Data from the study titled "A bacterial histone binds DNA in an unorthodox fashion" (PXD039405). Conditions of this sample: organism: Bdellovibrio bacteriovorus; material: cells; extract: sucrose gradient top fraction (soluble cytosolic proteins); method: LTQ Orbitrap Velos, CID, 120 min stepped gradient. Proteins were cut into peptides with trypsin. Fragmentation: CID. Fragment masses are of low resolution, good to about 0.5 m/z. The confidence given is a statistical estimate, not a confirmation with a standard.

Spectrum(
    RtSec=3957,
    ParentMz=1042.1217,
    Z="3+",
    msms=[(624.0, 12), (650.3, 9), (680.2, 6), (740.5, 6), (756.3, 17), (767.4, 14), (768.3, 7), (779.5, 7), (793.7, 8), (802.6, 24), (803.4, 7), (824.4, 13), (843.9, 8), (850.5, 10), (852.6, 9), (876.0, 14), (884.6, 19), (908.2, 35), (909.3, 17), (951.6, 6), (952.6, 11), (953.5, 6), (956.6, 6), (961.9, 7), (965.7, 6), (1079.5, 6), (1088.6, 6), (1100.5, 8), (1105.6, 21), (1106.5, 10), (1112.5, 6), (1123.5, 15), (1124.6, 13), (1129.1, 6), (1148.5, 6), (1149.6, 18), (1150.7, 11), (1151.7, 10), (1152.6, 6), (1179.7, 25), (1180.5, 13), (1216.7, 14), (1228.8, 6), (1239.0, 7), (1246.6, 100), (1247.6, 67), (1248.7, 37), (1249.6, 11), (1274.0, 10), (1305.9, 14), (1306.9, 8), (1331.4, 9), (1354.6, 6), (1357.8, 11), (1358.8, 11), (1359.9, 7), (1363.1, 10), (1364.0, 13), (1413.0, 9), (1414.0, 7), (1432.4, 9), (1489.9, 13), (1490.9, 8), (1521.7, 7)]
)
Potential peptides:
- SAAAVDDHGPTTPHMDM[Oxidation]QPPTTAEASTEDK, 80%
- SAAAVDDHGPTTPHM[Oxidation]DMQPPTTAEASTEDK, 20%
The fragments leave the site open.
Protein match: Restriction endonuclease type I HsdR N-terminal domain-containing protein (Bd2673, Q6MJU5)
Species: Bdellovibrio bacteriovorus
Precursor neutral mass: 3123.343 Da
Interpreted peaks under the best match: 1246.6 [y12], 1247.6 [y12 M+1], 1179.7 [y22²⁺], 802.6 [b16²⁺], 1105.6 [b12-H2O], 884.6 [y16²⁺], 1149.6 [y11], 1123.5 [b12], 1305.9 [y24²⁺], 876.0 [b17²⁺], 767.4 [b8], 824.4 [b9], 1124.6 [b12 M+1], 1489.9 [b29²⁺], 624.0 [y12²⁺], 1150.7 [y11 M+1], 850.5 [y8], 1274.0 [b25²⁺], 1363.1 [y25²⁺], 1106.5 [b12-H2O M+1], 1413.0 [y26²⁺], 1432.4 [b28²⁺], 650.3 [y6], 768.3 [b8 M+1], 1521.7 [y14], 1239.0 [y23-H2O²⁺], 1129.1 [b22-H2O²⁺], 951.6 [y9]